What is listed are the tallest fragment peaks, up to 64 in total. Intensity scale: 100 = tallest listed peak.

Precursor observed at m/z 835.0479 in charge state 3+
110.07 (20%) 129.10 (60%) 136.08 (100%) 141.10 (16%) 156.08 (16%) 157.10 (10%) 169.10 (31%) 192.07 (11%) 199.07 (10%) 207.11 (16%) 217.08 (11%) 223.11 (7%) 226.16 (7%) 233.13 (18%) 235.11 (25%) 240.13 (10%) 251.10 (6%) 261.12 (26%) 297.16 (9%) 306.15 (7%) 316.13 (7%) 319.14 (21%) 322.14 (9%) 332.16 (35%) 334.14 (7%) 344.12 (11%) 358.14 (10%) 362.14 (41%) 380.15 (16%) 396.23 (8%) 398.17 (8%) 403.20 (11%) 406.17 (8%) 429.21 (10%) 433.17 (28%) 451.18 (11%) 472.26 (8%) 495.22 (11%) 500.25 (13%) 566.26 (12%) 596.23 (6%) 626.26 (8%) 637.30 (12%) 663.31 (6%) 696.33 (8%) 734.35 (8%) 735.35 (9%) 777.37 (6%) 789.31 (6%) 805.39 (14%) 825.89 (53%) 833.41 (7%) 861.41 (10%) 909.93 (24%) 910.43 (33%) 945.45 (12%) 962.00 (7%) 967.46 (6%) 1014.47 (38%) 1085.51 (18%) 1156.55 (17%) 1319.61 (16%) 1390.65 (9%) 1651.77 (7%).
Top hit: ESYAYAPAPYAYAAPKYYGSHY
P(correct): 99%
Molecular formula: C121H155N25O34
Monoisotopic mass: 2502.1168 Da
Precursor error: +2.0 ppm
Share of listed intensity explained: 78%
Cleavages seen: 15 of 21
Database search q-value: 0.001
Precursor neutral mass: 2502.122 Da
Order not fixed by the main ion series: E1-S2, P9-Y10, P15-Y17, Y18-G19, H21-Y22
Peak labels: imm(H) at 110.07; imm(Y) at 136.08; int AP-CO at 141.10; int AP at 169.10; b2-H2O at 199.07; int YA-CO at 207.11; b2 at 217.08; int SY-CO at 223.11; int PK at 226.16; int PY-CO at 233.13; int YA at 235.11; int APA at 240.13; int SY at 251.10; int PY at 261.12; int AYA at 306.15; y2 at 319.14; int SYA at 322.14; int YAP at 332.16; b3-H2O at 362.14; b3 at 380.15; int YAY at 398.17; int AYAP at 403.20; y3 at 406.17; int PAPY at 429.21; b4-H2O at 433.17; b4 at 451.18; int PYAY at 495.22; int PAPYA at 500.25; int PYAYA at 566.26; b5-H2O at 596.23; y5 at 626.26; int PYAYAA at 637.30; int PAPYAY at 663.31; int PKYYGS at 696.33; y14(2+) at 825.89; y15(2+) at 861.41; y16(2+) at 909.93; y16(2+) isotope at 910.43; y17(2+) at 945.45; y8 at 1014.47; y9 at 1085.51; y10 at 1156.55; y11 at 1319.61; y12 at 1390.65

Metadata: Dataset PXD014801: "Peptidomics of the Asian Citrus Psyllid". Sample organism: Diaphorina citri. Measurement was carried out with no protease digestion. Instrument for these spectra: Orbitrap Fusion Lumos.